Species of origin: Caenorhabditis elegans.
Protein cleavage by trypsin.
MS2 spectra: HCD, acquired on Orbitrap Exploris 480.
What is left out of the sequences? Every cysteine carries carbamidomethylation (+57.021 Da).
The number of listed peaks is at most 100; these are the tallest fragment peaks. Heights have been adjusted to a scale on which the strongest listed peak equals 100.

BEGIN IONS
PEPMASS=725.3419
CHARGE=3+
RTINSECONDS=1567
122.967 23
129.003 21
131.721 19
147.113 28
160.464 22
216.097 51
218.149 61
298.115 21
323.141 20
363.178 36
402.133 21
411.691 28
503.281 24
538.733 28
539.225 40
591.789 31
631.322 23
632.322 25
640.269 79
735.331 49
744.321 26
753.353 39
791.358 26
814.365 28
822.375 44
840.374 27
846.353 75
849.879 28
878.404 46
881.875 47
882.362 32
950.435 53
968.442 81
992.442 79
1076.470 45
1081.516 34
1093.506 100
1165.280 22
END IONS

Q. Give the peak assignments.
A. y1+ (147.113) | internal SQ (216.097) | y2+ (218.149) | b3+ (323.141) | b8-H2O++ (411.691) | y5+ (503.281) | y10-NH3++ (538.733) | b5+ (539.225) | b11++ (591.789) | b6+ (640.269) | b7-H2O+ (735.331) | b7+ (753.353) | y7+ (791.358) | b8-H2O+ (822.375) | b8+ (840.374) | y8+ (878.404) | b9-H2O+ (950.435) | b9+ (968.442) | y9+ (992.442) | y10-NH3+ (1076.470) | b10+ (1081.516) | y10+ (1093.506)

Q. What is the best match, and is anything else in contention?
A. NAHSETISQITNSCQDAVAK 0.99